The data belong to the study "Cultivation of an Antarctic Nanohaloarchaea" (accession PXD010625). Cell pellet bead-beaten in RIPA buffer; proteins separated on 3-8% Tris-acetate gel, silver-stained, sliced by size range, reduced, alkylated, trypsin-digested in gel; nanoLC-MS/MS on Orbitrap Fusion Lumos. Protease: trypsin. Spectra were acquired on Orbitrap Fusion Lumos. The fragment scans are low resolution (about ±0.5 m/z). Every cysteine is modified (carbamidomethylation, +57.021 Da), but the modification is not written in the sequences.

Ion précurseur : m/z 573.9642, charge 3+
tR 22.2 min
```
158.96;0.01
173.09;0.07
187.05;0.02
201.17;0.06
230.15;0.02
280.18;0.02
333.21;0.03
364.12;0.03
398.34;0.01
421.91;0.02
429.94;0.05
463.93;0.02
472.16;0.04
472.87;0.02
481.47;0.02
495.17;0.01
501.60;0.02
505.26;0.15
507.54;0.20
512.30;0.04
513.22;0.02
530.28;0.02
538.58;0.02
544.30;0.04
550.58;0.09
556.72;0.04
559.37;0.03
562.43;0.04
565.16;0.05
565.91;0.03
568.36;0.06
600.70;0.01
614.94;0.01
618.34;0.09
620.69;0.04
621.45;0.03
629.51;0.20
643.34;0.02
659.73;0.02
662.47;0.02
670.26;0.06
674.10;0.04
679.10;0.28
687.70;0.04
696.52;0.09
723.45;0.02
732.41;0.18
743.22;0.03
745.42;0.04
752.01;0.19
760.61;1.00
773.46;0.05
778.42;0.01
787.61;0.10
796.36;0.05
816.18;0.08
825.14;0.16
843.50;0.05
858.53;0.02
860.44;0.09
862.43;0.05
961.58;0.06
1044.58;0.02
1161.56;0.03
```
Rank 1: AEYVGRGELADRQQK (firm)
Modifications: none | Mass error: +0.5 ppm | Share of listed intensity explained: 55% | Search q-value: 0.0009 | Precursor neutral mass: 1718.871 Da
Ion assignments: y4 = 559.37 | y6 = 745.42 | y7 = 858.53 | y7^2+ = 429.94 | y9 = 1044.58 | y11^2+ = 629.51 | y12^2+ = 679.10 | y13^2+ = 760.61 | y13^3+ = 507.54 | y14^2+ = 825.14 | y14^3+ = 550.58 | b2 = 201.17 | b3 = 364.12 | b8 = 862.43 | b11 = 1161.56 | b13^2+ = 723.45 | b14^2+ = 787.61 | a2 = 173.09